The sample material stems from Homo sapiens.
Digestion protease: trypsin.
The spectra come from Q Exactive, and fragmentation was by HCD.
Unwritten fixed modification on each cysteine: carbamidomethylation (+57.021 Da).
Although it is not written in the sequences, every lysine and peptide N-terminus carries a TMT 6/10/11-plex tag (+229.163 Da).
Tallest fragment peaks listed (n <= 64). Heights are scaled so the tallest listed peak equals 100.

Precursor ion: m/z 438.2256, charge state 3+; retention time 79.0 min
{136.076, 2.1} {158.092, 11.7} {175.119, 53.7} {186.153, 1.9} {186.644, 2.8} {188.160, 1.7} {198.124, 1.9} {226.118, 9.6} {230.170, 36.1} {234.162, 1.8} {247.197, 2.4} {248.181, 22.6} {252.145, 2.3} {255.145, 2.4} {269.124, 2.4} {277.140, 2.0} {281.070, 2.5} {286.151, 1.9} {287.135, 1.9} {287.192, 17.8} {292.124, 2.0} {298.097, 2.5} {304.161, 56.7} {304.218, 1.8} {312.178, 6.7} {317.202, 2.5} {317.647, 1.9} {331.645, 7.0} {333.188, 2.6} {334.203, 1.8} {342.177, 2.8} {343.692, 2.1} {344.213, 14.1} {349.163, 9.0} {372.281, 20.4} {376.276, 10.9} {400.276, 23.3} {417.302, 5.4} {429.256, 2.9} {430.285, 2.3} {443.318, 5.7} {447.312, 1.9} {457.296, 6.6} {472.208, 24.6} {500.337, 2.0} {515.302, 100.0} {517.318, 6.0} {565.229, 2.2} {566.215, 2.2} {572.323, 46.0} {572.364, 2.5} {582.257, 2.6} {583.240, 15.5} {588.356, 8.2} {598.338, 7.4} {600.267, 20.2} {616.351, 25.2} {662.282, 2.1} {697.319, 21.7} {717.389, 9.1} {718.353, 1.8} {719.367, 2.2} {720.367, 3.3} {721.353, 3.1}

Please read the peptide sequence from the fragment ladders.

The precursor m/z of 438.2256 at charge 3+ translates to a neutral mass of 1311.655 Da.

y series, read from the C-terminus, starting from water plus a proton (19.018):
y1 175.119: +156.101 = R
y2 312.178: +137.059 = H
y3 472.208: +160.030 = C(+57.02)
y4 600.267: +128.059 = Q
y5 697.319: +97.052 = P
Mass difference, last y ion to MH+: 615.34 = a gap of unknown composition

Stepping through the b ions from the N-terminus, beginning from a proton (1.007):
b1 287.192: +286.185 = G with the terminal +229.16
b2 400.276: +113.084 = L/I
b3 515.302: +115.026 = D
b4 616.351: +101.049 = T

The peptide comes out as GIDTPQCHR, calculated mass 1311.656 Da. Caveat: nothing in these steps tells L from I.

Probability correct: 0.99
Matched peaks: 158.092 [y1-NH3] | 175.119 [y1] | 198.124 [int(PQ-CO)] | 226.118 [int(PQ)] | 230.170 [intact tag] | 287.192 [b1] | 292.124 [y4-NH3 2+] | 298.097 [int(CH)] | 312.178 [y2] | 349.163 [y5 2+] | 372.281 [a2] | 400.276 [b2] | 472.208 [y3] | 515.302 [b3] | 582.257 [y4-H2O] | 583.240 [y4-NH3] | 588.356 [a4] | 598.338 [b4-H2O] | 600.267 [y4] | 616.351 [b4] | 697.319 [y5]